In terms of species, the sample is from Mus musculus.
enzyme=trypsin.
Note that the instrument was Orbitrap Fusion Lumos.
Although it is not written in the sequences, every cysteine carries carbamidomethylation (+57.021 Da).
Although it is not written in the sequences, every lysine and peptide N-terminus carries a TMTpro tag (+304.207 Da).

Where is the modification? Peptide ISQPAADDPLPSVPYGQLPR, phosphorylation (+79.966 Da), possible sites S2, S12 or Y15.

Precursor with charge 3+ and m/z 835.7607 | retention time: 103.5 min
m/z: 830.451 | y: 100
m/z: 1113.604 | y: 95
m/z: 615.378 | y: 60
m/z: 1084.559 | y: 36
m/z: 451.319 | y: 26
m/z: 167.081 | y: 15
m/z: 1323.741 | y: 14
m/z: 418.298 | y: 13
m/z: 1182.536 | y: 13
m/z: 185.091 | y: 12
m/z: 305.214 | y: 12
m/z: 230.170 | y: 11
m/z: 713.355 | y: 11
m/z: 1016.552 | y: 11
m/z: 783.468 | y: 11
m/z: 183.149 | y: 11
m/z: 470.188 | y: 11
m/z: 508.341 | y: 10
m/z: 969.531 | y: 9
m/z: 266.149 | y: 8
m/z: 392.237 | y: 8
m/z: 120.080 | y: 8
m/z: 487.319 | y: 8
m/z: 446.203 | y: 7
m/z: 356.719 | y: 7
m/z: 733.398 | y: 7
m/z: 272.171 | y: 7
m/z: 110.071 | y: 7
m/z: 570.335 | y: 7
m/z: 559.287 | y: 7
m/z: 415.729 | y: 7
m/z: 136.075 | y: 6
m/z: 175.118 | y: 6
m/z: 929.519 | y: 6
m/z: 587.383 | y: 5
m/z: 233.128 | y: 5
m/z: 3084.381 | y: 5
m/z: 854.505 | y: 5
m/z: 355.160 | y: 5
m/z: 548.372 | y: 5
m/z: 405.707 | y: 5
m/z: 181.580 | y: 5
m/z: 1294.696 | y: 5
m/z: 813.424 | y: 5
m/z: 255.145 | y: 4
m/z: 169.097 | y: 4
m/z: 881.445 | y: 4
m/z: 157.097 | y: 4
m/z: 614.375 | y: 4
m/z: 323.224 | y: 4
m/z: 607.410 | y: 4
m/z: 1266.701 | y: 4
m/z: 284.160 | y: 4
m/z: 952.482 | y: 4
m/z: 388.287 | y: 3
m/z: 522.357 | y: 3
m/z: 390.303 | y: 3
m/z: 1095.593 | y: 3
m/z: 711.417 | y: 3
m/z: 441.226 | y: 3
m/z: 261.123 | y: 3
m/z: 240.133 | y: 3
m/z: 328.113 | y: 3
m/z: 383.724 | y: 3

The peptide is IS[Phospho]QPAADDPLPSVPYGQLPR; the site is S2. On the basis of y10 at 1113.604, b8 at 1182.536 and y12 at 1323.741, the site that fits is S2, not S12. Agreement with y7 at 830.451, y10 at 1113.604 and y12 at 1323.741 is found for S2 but not for Y15.

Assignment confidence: 99%
Labelled peaks: 136.075 (imm(Y)); 157.097 (internal PS-CO); 167.081 (internal PS-H2O); 169.097 (internal PA); 175.118 (y1); 185.091 (internal PS); 233.128 (internal PY-CO); 240.133 (internal PAA); 255.145 (y2-NH3); 261.123 (internal PY); 266.149 (internal PSV-H2O); 272.171 (y2); 284.160 (internal PSV); 305.214 (tag ion); 328.113 (internal DDP); 355.160 (internal PAAD); 390.303 (a1); 415.729 (y7++); 418.298 (b1); 446.203 (internal PYGQ); 470.188 (internal PAADD); 487.319 (b2-H3PO4); 559.287 (internal PYGQL); 570.335 (y5); 615.378 (b3-H3PO4); 713.355 (b3); 733.398 (y6); 783.468 (b5-H3PO4); 813.424 (y7-NH3); 830.451 (y7); 854.505 (b6-H3PO4); 881.445 (b5); 929.519 (y8); 952.482 (b6); 969.531 (b7-H3PO4); 1016.552 (y9); 1084.559 (b8-H3PO4); 1095.593 (y10-H2O); 1113.604 (y10); 1182.536 (b8); 1294.696 (b10-H3PO4); 1323.741 (y12)